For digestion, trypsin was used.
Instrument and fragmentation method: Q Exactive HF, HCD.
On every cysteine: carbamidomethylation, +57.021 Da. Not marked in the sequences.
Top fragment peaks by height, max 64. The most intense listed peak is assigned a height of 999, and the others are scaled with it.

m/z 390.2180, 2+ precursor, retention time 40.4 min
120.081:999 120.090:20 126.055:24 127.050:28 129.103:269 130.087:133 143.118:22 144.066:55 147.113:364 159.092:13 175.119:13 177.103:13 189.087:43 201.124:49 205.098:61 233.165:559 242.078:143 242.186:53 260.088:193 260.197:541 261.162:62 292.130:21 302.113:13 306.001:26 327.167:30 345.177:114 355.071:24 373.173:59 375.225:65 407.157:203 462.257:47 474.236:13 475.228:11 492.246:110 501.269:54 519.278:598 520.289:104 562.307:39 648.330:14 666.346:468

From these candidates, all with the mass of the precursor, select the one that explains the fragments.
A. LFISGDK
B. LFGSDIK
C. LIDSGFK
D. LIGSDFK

B. Compare the matched b and y ions: 4 for A, 7 for B, 2 for C and 2 for D.

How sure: 0.99
Explained peaks: {"F immonium": 120.081, "y5": 519.278, "a2": 233.165, "y2": 260.197, "y6": 666.346, "y1": 147.113, "y1-H2O": 129.103, "internal FGSD": 407.157, "internal GSD": 260.088, "internal GSD-H2O": 242.078, "y1-NH3": 130.087, "y3": 375.225, "b2": 261.162, "internal FG": 205.098, "internal GSDI": 373.173, "y5-H2O": 501.269, "y2-H2O": 242.186, "y4": 462.257, "internal FGS": 292.130, "y6-H2O": 648.330, "internal FG-CO": 177.103}